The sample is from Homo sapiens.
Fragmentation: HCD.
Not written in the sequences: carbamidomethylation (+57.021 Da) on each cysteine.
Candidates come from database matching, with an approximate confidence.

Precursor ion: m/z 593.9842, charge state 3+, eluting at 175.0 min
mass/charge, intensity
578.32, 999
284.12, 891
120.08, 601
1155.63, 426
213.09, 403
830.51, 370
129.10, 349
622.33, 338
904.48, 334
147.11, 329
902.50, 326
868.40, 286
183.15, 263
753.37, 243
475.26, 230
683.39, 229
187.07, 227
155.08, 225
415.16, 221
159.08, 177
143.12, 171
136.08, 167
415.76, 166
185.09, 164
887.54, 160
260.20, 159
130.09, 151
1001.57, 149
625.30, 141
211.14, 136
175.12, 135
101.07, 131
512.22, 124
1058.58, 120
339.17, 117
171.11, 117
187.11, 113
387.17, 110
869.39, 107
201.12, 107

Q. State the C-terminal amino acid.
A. Lysine (K)

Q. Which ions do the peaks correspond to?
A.
  147.11 y1 +K
  902.50 y8
  1001.57 y9 +V
  1058.58 y10 +G
  1155.63 y11 +P
  578.32 y11 2+
  683.39 y13 2+ +PL
  213.09 b2 +PD
  284.12 b3 +A
  415.16 b4 +M
  512.22 b5 +P
  625.30 b6 +L
  129.10 y1-H2O
  130.09 y1-NH3
  201.12 y2-NH3
  185.09 a2
  387.17 a4
  155.08 internal-PG
  159.08 internal-DA-CO
  183.15 internal-PL-CO
  187.07 internal-DA
  211.14 internal-PL
  101.07 imm. Q

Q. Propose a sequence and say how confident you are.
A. PDAMPLPGVGEELKQAK
Conf.: 90%

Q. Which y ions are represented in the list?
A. y1, y8, y9, y10, y11 and y13.